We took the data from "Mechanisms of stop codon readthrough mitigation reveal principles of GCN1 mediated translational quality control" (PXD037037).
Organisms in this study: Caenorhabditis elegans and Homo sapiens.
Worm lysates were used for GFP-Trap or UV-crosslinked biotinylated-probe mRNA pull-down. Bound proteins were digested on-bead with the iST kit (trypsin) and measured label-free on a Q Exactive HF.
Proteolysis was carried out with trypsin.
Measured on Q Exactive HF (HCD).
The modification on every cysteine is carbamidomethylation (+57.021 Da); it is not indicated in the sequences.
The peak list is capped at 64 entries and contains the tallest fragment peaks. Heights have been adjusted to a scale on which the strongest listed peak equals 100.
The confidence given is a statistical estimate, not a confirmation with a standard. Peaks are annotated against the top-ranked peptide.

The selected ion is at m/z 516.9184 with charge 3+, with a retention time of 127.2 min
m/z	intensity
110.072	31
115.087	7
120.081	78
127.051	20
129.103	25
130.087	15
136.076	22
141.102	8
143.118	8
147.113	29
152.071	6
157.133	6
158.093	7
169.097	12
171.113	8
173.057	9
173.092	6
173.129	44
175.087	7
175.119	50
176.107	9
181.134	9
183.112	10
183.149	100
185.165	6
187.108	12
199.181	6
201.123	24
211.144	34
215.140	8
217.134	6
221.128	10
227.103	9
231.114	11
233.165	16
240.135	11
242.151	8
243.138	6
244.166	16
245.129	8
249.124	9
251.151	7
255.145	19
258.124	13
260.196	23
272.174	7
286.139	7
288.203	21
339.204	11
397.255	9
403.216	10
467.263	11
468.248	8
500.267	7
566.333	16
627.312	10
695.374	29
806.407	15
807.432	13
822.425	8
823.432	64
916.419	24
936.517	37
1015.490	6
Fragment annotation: y1 = 147.113, y2 = 260.196, y3 = 397.255, y5 = 627.312, y7 = 916.419, y8 = 1015.490, b2 = 173.057, b3 = 286.139, y1-H2O = 129.103, y1-NH3 = 130.087, immonium H = 110.072, immonium F = 120.081
Match: GDLFTVSW[Oxidation]DDHLK
Probability correct: 75%